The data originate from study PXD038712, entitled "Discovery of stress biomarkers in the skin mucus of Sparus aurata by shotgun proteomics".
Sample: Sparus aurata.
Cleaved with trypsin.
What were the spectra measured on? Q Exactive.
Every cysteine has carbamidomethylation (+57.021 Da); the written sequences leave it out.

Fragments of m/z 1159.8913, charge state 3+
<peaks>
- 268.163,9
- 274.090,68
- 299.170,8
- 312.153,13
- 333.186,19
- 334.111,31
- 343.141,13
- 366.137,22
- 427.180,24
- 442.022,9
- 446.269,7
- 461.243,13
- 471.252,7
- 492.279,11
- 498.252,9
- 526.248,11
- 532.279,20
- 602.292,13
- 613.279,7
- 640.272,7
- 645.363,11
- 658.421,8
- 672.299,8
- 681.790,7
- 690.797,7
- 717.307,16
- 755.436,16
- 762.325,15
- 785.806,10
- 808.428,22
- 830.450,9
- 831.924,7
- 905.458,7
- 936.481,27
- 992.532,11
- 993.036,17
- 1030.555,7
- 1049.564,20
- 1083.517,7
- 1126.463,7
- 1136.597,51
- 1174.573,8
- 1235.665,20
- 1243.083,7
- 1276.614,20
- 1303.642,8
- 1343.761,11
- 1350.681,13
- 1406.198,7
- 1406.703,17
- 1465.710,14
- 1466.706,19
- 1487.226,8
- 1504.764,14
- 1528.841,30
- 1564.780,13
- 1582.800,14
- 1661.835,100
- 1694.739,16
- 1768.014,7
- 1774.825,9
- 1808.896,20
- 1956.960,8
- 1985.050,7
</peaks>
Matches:
* ATIANMCPEYGATAAFFPVDDVSIQYLAQTGR 99%
Chemical formula: C154H233N39O49S2
Cleavages seen: 17 of 31
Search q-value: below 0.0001
Protein: Cytoplasmic aconitate hydratase (ACO1, A0A671UBX0)
Residues: 314-345
Precursor neutral mass: 3476.652 Da
Residues the ladder does not order: A1-N5, P8-F16, T30-R32
Fragment assignments:
268.163: b3-H2O
299.170: internal IAN
312.153: internal PVD
333.186: y3
427.180: internal PVDD
461.243: y4
471.252: b5
526.248: internal PVDDV
532.279: y5
602.292: b6
613.279: internal PVDDVS
645.363: y6
762.325: b7
808.428: y7
936.481: y8
1049.564: y9
1136.597: y10
1235.665: y11
1350.681: y12
1465.710: y13
1466.706: y13 13C
1564.780: y14
1661.835: y15
1808.896: y16